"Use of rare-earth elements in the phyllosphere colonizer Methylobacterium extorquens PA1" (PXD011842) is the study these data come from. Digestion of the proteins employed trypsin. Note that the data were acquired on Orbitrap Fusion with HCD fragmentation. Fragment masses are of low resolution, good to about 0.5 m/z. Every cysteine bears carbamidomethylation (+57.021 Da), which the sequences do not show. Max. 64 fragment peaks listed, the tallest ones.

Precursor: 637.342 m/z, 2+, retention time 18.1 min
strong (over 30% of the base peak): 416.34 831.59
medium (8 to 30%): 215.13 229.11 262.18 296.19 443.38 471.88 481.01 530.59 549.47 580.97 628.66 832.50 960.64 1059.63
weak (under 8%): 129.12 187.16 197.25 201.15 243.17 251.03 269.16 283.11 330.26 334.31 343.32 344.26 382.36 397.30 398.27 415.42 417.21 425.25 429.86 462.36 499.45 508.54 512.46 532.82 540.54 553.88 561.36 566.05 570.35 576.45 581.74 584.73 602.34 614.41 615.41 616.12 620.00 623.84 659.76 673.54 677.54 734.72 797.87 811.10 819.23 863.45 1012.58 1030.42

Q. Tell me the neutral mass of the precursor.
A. By the relation M = (m/z − 1.00728) × 2, M is 1272.669 Da.

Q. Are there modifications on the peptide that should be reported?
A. No, none.

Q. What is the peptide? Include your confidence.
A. LTVEPGKSAESR
Reliability: confident, 99%

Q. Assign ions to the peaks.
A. y(2) at 262.18, y(4) at 462.36, y(5) at 549.47, y(6) at 677.54, y(8) at 831.59, y(8) 2+ at 416.34, y(9) at 960.64, y(9) 2+ at 481.01, y(10) at 1059.63, y(10) 2+ at 530.59, y(11) 2+ at 580.97, b(2) at 215.13, b(4) at 443.38, b(5) at 540.54, b(10) at 1012.58, y(9)-H2O 2+ at 471.88, b(2)-H2O at 197.25, b(3)-H2O at 296.19, b(4)-H2O at 425.25, a(2) at 187.16, a(4) at 415.42, a(5) at 512.46, p-H2O 2+ at 628.66, y(8) isotope at 832.50

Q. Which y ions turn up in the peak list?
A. y2, y4, y5, y6, y8, y9, y10 and y11.

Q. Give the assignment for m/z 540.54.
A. Identity of m/z 540.54: b(5) - the first 5 residues (LTVEP), charge 1+.

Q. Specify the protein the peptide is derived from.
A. Uncharacterized protein (KEC54_10290, A0AAX3WKG7), residues 97 to 108; it is shared, with other genes numbering 2.

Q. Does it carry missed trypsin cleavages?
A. 1 skipped, after K7.